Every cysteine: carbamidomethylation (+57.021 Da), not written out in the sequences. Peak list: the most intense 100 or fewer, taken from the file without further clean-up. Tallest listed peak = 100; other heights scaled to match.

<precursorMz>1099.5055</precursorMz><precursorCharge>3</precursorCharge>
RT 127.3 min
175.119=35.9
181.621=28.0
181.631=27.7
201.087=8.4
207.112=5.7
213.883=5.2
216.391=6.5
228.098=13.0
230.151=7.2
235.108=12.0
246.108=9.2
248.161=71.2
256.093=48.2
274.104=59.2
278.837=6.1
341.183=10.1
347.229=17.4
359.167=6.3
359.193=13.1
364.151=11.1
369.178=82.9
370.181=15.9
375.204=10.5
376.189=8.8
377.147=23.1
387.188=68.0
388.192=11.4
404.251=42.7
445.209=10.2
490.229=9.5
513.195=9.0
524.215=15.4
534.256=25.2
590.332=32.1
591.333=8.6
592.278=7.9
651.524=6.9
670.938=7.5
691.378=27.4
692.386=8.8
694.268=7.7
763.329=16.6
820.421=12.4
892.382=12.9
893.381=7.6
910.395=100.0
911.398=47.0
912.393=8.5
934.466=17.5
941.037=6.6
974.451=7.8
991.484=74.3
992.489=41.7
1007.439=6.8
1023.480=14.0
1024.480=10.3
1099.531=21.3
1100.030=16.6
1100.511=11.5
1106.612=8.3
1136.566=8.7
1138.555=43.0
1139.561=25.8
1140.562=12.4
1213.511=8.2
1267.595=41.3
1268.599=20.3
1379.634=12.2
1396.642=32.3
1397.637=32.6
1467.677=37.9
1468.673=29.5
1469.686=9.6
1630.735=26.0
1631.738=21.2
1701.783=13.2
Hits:
- [+27.9949]-SGTIFDNFLITNDEAYAEEFGNETWGVTK, probability 65%
- S[+27.9949]GTIFDNFLITNDEAYAEEFGNETWGVTK, probability 15%
- SGT[+27.9949]IFDNFLITNDEAYAEEFGNETWGVTK, probability 10%
Localization is not certain.
Peak annotations for the leading candidate:
ion	m/z
y2	248.161
y3	347.229
y4	404.251
y5	590.332
y6	691.378
y7	820.421
y8	934.466
y9	991.484
y10	1138.555
y11	1267.595
y12	1396.642
y13	1467.677
y14	1630.735
y15	1701.783
b3	274.104
b4	387.188
b5	534.256
b7	763.329
b8	910.395
b9	1023.480
b10	1136.566
y2-H2O	230.151
y9-NH3	974.451
b3-H2O	256.093
b4-H2O	369.178
b8-H2O	892.382
a3	246.108
a4	359.193
EA internal	201.087
AY-CO internal	207.112
AY internal	235.108
EAY internal	364.151
NFL internal	375.204
IFD internal	376.189
FDN internal	377.147
IFDN internal	490.229
FDNF internal	524.215
b4-H2O isotope	370.181
b4 isotope	388.192
y5 isotope	591.333
y6 isotope	692.386
b8-H2O isotope	893.381
b8 isotope	911.398
b8 2nd isotope	912.393
y9 isotope	992.489
b9 isotope	1024.480
y10 isotope	1139.561
y10 2nd isotope	1140.562
y11 isotope	1268.599
y12 isotope	1397.637
y13 isotope	1468.673
y13 2nd isotope	1469.686
y14 isotope	1631.738

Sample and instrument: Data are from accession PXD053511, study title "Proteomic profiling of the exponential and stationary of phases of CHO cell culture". The analysed material came from Cricetulus griseus. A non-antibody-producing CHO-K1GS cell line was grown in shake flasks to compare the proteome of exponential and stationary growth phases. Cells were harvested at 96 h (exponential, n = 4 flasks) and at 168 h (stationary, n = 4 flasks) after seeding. Conditions of this sample: strain: CHO-K1GS (non-antibody producing); material: cell pellet; medium: CD FortiCHO with 4 mM L-glutamine; treatment: cycloheximide before harvest; dose: 100 µg/ml for 5 min; time: 96 h (exponential phase). Proteolysis: trypsin. Acquisition details: instrument Orbitrap Eclipse, fragmentation HCD.